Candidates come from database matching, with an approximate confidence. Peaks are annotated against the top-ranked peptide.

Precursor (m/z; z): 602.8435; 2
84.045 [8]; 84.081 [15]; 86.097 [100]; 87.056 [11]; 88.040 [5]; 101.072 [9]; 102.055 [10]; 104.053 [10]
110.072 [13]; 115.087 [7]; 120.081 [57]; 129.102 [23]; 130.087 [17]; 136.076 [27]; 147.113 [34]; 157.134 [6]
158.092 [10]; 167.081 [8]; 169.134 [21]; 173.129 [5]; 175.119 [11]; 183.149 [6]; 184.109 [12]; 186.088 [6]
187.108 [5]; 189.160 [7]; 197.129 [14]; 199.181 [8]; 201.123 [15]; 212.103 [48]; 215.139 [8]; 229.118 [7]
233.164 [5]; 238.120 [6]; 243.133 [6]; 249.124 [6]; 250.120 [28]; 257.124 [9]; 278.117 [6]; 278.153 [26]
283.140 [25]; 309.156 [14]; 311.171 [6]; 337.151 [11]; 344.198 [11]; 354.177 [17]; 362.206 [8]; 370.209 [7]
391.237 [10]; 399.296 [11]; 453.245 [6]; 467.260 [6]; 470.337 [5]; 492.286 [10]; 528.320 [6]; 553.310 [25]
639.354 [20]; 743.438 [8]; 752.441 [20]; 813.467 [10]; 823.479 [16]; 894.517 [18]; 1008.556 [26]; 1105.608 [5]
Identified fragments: {"y1": 147.113, "y2": 278.153, "y3": 391.237, "y4": 492.286, "y5": 639.354, "y6": 752.441, "y7": 823.479, "y8": 894.517, "y9": 1008.556, "y10": 1105.608, "y10 2+": 553.310, "b2": 197.129, "b3": 311.171, "b5": 453.245, "y1-H2O": 129.102, "y1-NH3": 130.087, "a2": 169.134, "internal NA-CO": 158.092, "internal PN-CO": 184.109, "internal NA": 186.088, "internal PN": 212.103, "internal TI": 215.139, "internal FT": 249.124, "internal NAA": 257.124, "internal PNA": 283.140, "internal IFT-H2O": 344.198, "internal PNAA": 354.177, "internal IFT": 362.206, "internal NAAI": 370.209, "internal PNAAI": 467.260, "imm. K-NH3": 84.081, "imm. L/I": 86.097, "imm. N": 87.056, "imm. M": 104.053, "imm. F": 120.081}
Top hit: VPNAAIFTIMK (prob. 99%)
Calculated monoisotopic mass: 1203.6686 Da
Share of listed intensity explained: 71%
Protein match: Probable DNA-directed RNA polymerase II subunit RPB11 (rpb-11, Q9XVH6)
Location: 26-36
Protein's organism: Caenorhabditis elegans

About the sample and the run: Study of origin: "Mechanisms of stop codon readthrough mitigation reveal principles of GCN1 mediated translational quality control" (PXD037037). The study covers Caenorhabditis elegans and Homo sapiens. The proteins underwent trypsin digestion. Instrument used: Q Exactive HF. Fragmentation used: HCD.